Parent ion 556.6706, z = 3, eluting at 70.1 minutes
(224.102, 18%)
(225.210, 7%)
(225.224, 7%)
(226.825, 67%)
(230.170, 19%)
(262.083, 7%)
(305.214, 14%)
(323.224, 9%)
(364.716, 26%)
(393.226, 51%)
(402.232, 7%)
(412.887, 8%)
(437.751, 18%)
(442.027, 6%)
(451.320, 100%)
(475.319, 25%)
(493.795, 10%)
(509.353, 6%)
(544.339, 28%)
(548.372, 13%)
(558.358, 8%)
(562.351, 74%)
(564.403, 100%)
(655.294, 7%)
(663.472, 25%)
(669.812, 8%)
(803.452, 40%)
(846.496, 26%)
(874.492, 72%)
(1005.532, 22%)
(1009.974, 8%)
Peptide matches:
1. (tmtpro)-GLSPSGAMVLK(tmtpro) 0.99
PTMs: a TMTpro tag on the N-terminus and a TMTpro tag on K11
Molecular formula: C62[13C]14H132N14[15N]4O20S
Theoretical neutral mass: 1666.9937 Da
Precursor error: -2.2 ppm
Matched intensity: 63%
Bond coverage: 7 of 10
From protein: Uncharacterized protein (Bd3026, Q6MIW9)
Measured neutral mass: 1666.990 Da
Order taken from the database: G1-L2, P4-G6
Peak annotations: 305.21: intact tag | 451.32: y1 | 475.32: b2 | 544.34: b3-18 | 562.35: b3 | 564.40: y2 | 663.47: y3 | 803.45: b6 | 846.50: a7 | 874.49: b7 | 1005.53: b8

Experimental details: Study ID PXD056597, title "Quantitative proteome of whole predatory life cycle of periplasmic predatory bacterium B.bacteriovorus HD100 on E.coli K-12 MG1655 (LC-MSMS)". Sample species: Bdellovibrio bacteriovorus HD100. Digest: trypsin. MS/MS acquired on Orbitrap Fusion Lumos.